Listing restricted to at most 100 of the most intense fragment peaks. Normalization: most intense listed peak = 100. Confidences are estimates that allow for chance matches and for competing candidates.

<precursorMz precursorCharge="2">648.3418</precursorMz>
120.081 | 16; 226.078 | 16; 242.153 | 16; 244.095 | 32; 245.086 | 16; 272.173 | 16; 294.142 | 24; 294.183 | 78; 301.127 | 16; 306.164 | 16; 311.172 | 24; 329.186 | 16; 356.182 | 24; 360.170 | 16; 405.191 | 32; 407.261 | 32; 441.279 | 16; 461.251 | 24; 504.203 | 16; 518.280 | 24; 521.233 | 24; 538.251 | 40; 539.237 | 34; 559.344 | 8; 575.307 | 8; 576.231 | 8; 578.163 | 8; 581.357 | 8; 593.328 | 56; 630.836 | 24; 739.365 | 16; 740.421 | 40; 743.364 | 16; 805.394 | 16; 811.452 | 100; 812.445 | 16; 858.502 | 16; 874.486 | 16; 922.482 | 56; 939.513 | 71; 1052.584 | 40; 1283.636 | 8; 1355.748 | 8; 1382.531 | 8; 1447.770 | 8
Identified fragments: 120.081 -> F immonium, 226.078 -> b2-H2O, 242.153 -> internal-LQ, 244.095 -> b2, 294.183 -> y2, 329.186 -> a3, 405.191 -> internal-AFW, 407.261 -> y3, 518.280 -> y8-NH3^2, 539.237 -> b5-NH3, 575.307 -> y9-NH3^2, 740.421 -> y5, 811.452 -> y6, 922.482 -> y7-NH3, 939.513 -> y7, 1052.584 -> y8
ID: ENLQAFWLFK, probability 0.99
Elemental formula: C64H90N14O15 | Calculated mass: 1294.6710 Da | Error: -1.5 ppm | Bonds covered: 6 of 9 | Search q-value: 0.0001 | Order not fixed by the main ion series: E1-N2, F6-W7, F9-K10

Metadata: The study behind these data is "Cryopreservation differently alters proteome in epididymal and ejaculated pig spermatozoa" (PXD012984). Species sampled: Sus scrofa domesticus. Sample conditions: material: spermatozoa. Protease for the digest: trypsin. The measurements were made on TripleTOF 5600.